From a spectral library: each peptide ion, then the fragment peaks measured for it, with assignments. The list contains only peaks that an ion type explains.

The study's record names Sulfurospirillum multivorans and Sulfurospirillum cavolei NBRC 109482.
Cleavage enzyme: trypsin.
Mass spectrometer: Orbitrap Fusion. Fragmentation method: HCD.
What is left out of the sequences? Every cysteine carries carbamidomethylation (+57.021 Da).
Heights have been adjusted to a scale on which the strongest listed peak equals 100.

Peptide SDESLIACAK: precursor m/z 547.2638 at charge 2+
129.1024 → 23 [y1-H2O], 130.0864 → 9 [y1-NH3], 147.1130 → 20 [y1]
175.0715 → 37 [a2], 185.0558 → 5 [b2-H2O], 199.0715 → 9 [internal ES-H2O]
201.1236 → 15 [y2-NH3], 203.0664 → 79 [b2], 217.0820 → 12 [internal ES]
218.1500 → 17 [y2], 232.0752 → 7 [internal AC], 245.0770 → 13 [internal DE]
303.1124 → 4 [internal ACA], 314.0985 → 13 [b3-H2O], 332.1090 → 27 [b3]
345.1593 → 8 [internal IAC], 378.1808 → 41 [y3], 401.1306 → 21 [b4-H2O]
419.1413 → 13 [b4], 449.2182 → 100 [y4], 504.2303 → 6 [a5]
514.2151 → 10 [b5-H2O], 532.2260 → 6 [b5], 562.3026 → 95 [y5]
675.3871 → 47 [y6], 762.4193 → 70 [y7], 873.4514 → 9 [y8-H2O]
891.4623 → 32 [y8]
How sure: very high, 99%

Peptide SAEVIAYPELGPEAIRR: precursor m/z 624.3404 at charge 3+
131.0816 → 29 [a2], 136.0758 → 7 [immonium Y], 159.0765 → 45 [b2]
175.1190 → 9 [y1], 185.1286 → 3 [internal IA], 185.1650 → 3 [internal VI-CO]
199.1078 → 2 [internal PE-CO], 201.0871 → 4 [internal AE], 201.1235 → 10 [internal EV-CO]
211.1078 → 2 [internal EV-H2O], 213.1598 → 3 [internal VI], 227.1027 → 5 [internal PE]
229.1184 → 10 [internal EV], 260.1241 → 3 [a3], 270.1086 → 2 [b3-H2O]
284.1968 → 3 [internal VIA], 288.1190 → 57 [b3], 300.1555 → 3 [internal AEV]
324.1918 → 4 [internal EVI-H2O], 340.1867 → 2 [internal PEL], 342.2023 → 2 [internal EVI]
359.1926 → 8 [a4], 369.1770 → 3 [b4-H2O], 387.1876 → 20 [b4]
399.7328 → 2 [y7++], 413.2398 → 2 [internal AEVI], 456.2751 → 11 [y8++]
472.2775 → 2 [a5], 482.2619 → 2 [b5-H2O], 500.2720 → 3 [b5]
515.3419 → 4 [y4], 560.8098 → 7 [y10-NH3++], 569.3232 → 58 [y10++]
642.3419 → 3 [y11-NH3++], 650.8551 → 41 [y11++], 686.3737 → 90 [y12++]
741.4384 → 2 [y6], 742.9159 → 100 [y13++], 781.4325 → 4 [y7-NH3]
792.4499 → 40 [y14++], 798.4600 → 4 [y7], 847.9662 → 4 [y15-H2O++]
856.9716 → 20 [y15++], 894.5177 → 2 [y8-NH3], 911.5439 → 2 [y8]
1120.6127 → 4 [y10-NH3], 1137.6389 → 5 [y10]
How sure: very high, 99%

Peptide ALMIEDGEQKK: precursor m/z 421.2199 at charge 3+
129.1023 → 29 [y1-H2O], 130.0863 → 4 [y1-NH3], 147.1129 → 8 [y1]
157.1336 → 81 [a2], 185.1286 → 20 [b2], 187.0715 → 5 [internal GE]
215.1392 → 10 [internal IE-CO], 217.1369 → 100 [internal LM-CO], 243.1340 → 6 [internal IE]
245.1319 → 18 [internal LM], 257.1609 → 6 [internal QK], 257.1972 → 2 [y2-H2O]
258.1449 → 4 [y4-NH3++], 275.2078 → 8 [y2], 284.0878 → 2 [internal EDG-H2O]
295.1688 → 3 [y5++], 302.0983 → 4 [internal EDG], 315.1301 → 3 [internal GEQ]
352.6823 → 2 [y6++], 358.1610 → 2 [internal IED], 374.1746 → 2 [internal MIE]
385.2560 → 4 [y3-H2O], 386.2400 → 5 [y3-NH3], 403.2666 → 7 [y3]
408.1989 → 9 [y7-H2O++], 417.2038 → 4 [y7++], 430.1572 → 4 [internal DGEQ]
431.1413 → 2 [internal EDGE], 473.7461 → 12 [y8++], 532.3099 → 2 [y4]
539.2666 → 7 [y9++], 589.3313 → 21 [y5], 686.3489 → 2 [y6-H2O]
687.3320 → 2 [y6-NH3], 704.3585 → 29 [y6], 815.3909 → 18 [y7-H2O]
833.4014 → 60 [y7], 946.4855 → 16 [y8]
How sure: very high, 99%

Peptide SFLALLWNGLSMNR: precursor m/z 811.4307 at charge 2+
120.0808 → 13 [immonium F], 157.1335 → 4 [internal LA-CO], 159.0918 → 3 [immonium W]
175.1189 → 9 [y1], 185.1284 → 8 [internal LA], 199.1803 → 3 [internal LL-CO]
201.1234 → 4 [internal LS], 207.1127 → 20 [a2], 227.1754 → 2 [internal LL]
235.1076 → 34 [b2], 261.1598 → 2 [internal FL], 289.1620 → 5 [y2]
298.2124 → 7 [internal LAL], 301.1295 → 3 [internal WN], 330.1812 → 6 [b3-H2O]
332.1967 → 4 [internal FLA], 348.1917 → 40 [b3], 391.2342 → 4 [a4]
401.2181 → 21 [b4-H2O], 419.2289 → 32 [b4], 420.2025 → 7 [y3]
504.3184 → 10 [a5], 507.2346 → 18 [y4], 514.3026 → 14 [b5-H2O]
532.3132 → 17 [b5], 617.4031 → 2 [a6], 620.3189 → 4 [y5]
627.3873 → 4 [b6-H2O], 645.3979 → 5 [b6], 677.3406 → 24 [y6]
774.3555 → 4 [y7-NH3], 791.3836 → 42 [y7], 960.4352 → 6 [y8-NH3]
977.4628 → 100 [y8], 1073.5168 → 4 [y9-NH3], 1090.5466 → 64 [y9]
1203.6311 → 31 [y10], 1274.6685 → 19 [y11], 1387.7531 → 6 [y12]
How sure: very high, 99%

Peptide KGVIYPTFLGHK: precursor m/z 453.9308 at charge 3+
129.1025 → 51 [y1-H2O], 130.0865 → 15 [y1-NH3], 136.0759 → 100 [immonium Y]
147.1131 → 25 [y1], 266.1615 → 8 [y2-H2O], 270.1815 → 11 [internal GVI]
284.1721 → 12 [y2], 285.1924 → 8 [b3], 341.1936 → 21 [y3]
370.2818 → 11 [a4], 398.2768 → 38 [b4], 400.2271 → 8 [y7++]
448.2568 → 10 [parent-NH3+++], 533.3458 → 14 [a5], 561.3408 → 51 [b5]
601.3474 → 28 [y5], 702.3951 → 20 [y6], 741.4318 → 7 [b7-H2O]
781.4378 → 9 [y7-H2O], 799.4484 → 17 [y7]
How sure: very high, 99%